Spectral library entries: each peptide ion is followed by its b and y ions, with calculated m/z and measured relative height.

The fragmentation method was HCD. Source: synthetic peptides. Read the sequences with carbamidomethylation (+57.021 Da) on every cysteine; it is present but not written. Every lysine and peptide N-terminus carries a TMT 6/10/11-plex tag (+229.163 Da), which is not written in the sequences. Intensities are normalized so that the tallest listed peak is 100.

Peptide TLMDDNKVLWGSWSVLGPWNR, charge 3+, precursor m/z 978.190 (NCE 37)
175.119 ... 42 y1
331.218 ... 44 b1
444.302 ... 32 b2
572.294 ... 16 y4
575.342 ... 17 b3
629.315 ... 39 y5
638.852 ... 48 b7^2
688.386 ... 100 b8^2
690.369 ... 38 b4
742.399 ... 23 y6
744.928 ... 75 b9^2
805.396 ... 51 b5
837.968 ... 27 b10^2
841.468 ... 20 y7
866.479 ... 20 b11^2
909.995 ... 17 b12^2
919.439 ... 14 b6
928.500 ... 36 y8
1046.551 ... 31 b14^2
1064.586 ... 50 y16^2
1096.085 ... 14 b15^2
1114.579 ... 14 y9
1122.100 ... 29 y17^2
1152.627 ... 11 b16^2
1201.611 ... 18 y10
1258.633 ... 60 y11
1301.676 ... 12 y20^2
1379.725 ... 19 b20^2
1444.712 ... 42 y12
1557.796 ... 39 y13
1656.865 ... 15 y14

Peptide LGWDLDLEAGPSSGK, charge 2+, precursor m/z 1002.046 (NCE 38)
343.254 ... 46 b1
376.276 ... 27 y1
400.276 ... 29 b2
433.297 ... 29 y2
520.329 ... 20 y3
586.355 ... 18 b3
607.361 ... 6 y4
701.382 ... 100 b4
704.414 ... 48 y5
761.435 ... 72 y6
814.466 ... 14 b5
832.473 ... 61 y7
929.493 ... 91 b6
961.515 ... 20 y8
1042.577 ... 21 b7
1074.599 ... 38 y9
1171.620 ... 34 b8
1189.626 ... 13 y10
1242.657 ... 18 b9
1299.678 ... 11 b10
1302.710 ... 13 y11
1417.737 ... 10 y12

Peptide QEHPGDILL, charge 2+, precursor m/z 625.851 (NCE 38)
245.186 ... 2 y2
358.229 ... 3 b1
389.706 ... 6 b5^2
447.219 ... 100 b6^2
487.271 ... 11 b2
503.761 ... 12 b7^2
560.303 ... 2 b8^2
624.330 ... 26 b3
627.371 ... 1 y6
893.431 ... 3 b6

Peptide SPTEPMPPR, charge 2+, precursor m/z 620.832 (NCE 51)
175.119 ... 70 y1
272.172 ... 22 y2
317.202 ... 84 b1
369.224 ... 54 y3
414.255 ... 3 b2
500.265 ... 6 y4
515.303 ... 33 b3
597.318 ... 58 y5
644.345 ... 100 b4
726.360 ... 3 y6
741.398 ... 15 b5
827.408 ... 4 y7
872.439 ... 3 b6
924.461 ... 6 y8

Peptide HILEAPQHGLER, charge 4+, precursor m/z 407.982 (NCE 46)
175.119 ... 30 y1
184.118 ... 7 b1^2
240.660 ... 2 b2^2
297.202 ... 2 b3^2
304.162 ... 4 y2
306.167 ... 7 y5^2
361.724 ... 3 b4^2
367.229 ... 100 b1
417.246 ... 4 y3
454.241 ... 2 y8^2
474.267 ... 34 y4
480.313 ... 30 b2
593.397 ... 6 b3
611.326 ... 17 y5
722.440 ... 3 b4
739.385 ... 5 y6
793.477 ... 1 b5
836.437 ... 4 y7

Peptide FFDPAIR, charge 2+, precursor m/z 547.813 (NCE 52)
175.119 ... 100 y1
288.203 ... 9 y2
359.240 ... 5 y3
377.239 ... 46 b1
456.293 ... 81 y4
524.307 ... 16 b2
639.334 ... 54 b3
736.387 ... 3 b4

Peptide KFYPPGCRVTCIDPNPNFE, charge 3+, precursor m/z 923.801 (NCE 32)
148.060 ... 4 y1
294.218 ... 2 b1^2
295.129 ... 10 y2
367.752 ... 6 b2^2
409.172 ... 2 y3
449.284 ... 25 b3^2
497.810 ... 3 b4^2
506.225 ... 25 y4
587.428 ... 10 b1
732.913 ... 4 b8^2
734.497 ... 7 b2
782.447 ... 2 b9^2
832.971 ... 3 b10^2
897.560 ... 15 b3
912.986 ... 6 b11^2
969.528 ... 7 b12^2
1027.042 ... 100 b13^2
1075.568 ... 4 b14^2
1132.590 ... 62 b15^2
1238.137 ... 6 b17^2

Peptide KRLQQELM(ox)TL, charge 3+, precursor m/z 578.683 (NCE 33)
132.102 ... 18 y1
233.150 ... 51 y2
372.268 ... 1 b2^2
380.185 ... 4 y3
492.840 ... 3 b4^2
556.869 ... 6 b5^2
621.390 ... 65 b6^2
677.932 ... 100 b7^2
751.450 ... 100 b8^2
801.974 ... 25 b9^2

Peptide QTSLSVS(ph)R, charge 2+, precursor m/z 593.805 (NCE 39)
175.119 ... 100 y1
358.229 ... 66 b1
459.276 ... 27 b2
546.308 ... 82 b3
659.393 ... 74 b4
746.425 ... 68 b5
845.493 ... 6 b6

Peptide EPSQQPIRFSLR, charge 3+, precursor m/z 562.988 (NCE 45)
175.119 ... 80 y1
288.203 ... 8 y2
359.213 ... 100 b1
375.235 ... 10 y3
444.774 ... 5 y7^2
456.266 ... 16 b2
522.303 ... 19 y4
543.298 ... 39 b3
572.833 ... 2 y9^2
583.330 ... 6 b8^2
656.864 ... 4 b9^2
664.875 ... 19 y11^2
671.356 ... 22 b4
700.380 ... 1 b10^2
756.922 ... 1 b11^2
799.415 ... 10 b5
888.541 ... 4 y7
1009.552 ... 1 b7
1016.600 ... 1 y8
1312.721 ... 3 b9
1328.743 ... 3 y11

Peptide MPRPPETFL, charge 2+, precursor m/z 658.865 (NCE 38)
132.102 ... 7 y1
279.170 ... 32 y2
356.212 ... 3 b4^2
361.211 ... 100 b1
380.218 ... 3 y3
404.739 ... 3 b5^2
469.260 ... 38 b6^2
478.764 ... 2 y8^2
519.784 ... 18 b7^2
593.318 ... 15 b8^2
606.313 ... 6 y5
614.365 ... 15 b3
703.366 ... 57 y6
937.513 ... 5 b6
956.520 ... 58 y8
1038.560 ... 5 b7

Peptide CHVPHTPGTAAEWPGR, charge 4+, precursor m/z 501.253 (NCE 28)
165.100 ... 16 y3^2
175.119 ... 10 y1
232.140 ... 6 y2
258.140 ... 6 y4^2
264.134 ... 1 b2^2
313.668 ... 4 b3^2
329.193 ... 100 y3
372.525 ... 1 b8^3
390.201 ... 2 b1
406.208 ... 4 b9^3
429.887 ... 5 b10^3
430.724 ... 3 b5^2
453.566 ... 2 b11^3
481.247 ... 14 b6^2
515.273 ... 57 y4
527.260 ... 9 b2
558.285 ... 7 b8^2
608.808 ... 22 b9^2
626.328 ... 20 b3
644.315 ... 75 y5
679.845 ... 38 b11^2
715.352 ... 12 y6
744.367 ... 70 b12^2
786.389 ... 2 y7
837.406 ... 2 b13^2
961.488 ... 7 b6

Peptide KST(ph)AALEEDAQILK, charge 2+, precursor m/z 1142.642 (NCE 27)
376.276 ... 66 y1
489.360 ... 50 y2
587.428 ... 31 b1
602.444 ... 16 y3
674.460 ... 12 b2
801.540 ... 100 y5
841.924 ... 9 b11^2
855.474 ... 7 b3
898.466 ... 11 b12^2
916.567 ... 16 y6
926.511 ... 10 b4
955.008 ... 12 b13^2
997.548 ... 15 b5
1045.609 ... 15 y7
1110.632 ... 18 b6
1174.652 ... 21 y8
1239.675 ... 8 b7
1287.736 ... 14 y9
1358.773 ... 16 y10
1368.718 ... 6 b8
1429.810 ... 37 y11
1483.745 ... 16 b9
1795.924 ... 7 b12
1909.008 ... 4 b13

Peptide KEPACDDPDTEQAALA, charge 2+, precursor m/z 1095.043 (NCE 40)
203.139 ... 7 y2
587.428 ... 47 b1
686.353 ... 10 b8^2
716.471 ... 67 b2
743.866 ... 100 b9^2
794.390 ... 17 b10^2
813.523 ... 3 b3
858.911 ... 30 b11^2
884.561 ... 10 b4
922.940 ... 13 b12^2
1044.591 ... 3 b5
1159.618 ... 17 b6
1274.645 ... 43 b7
1486.725 ... 7 b9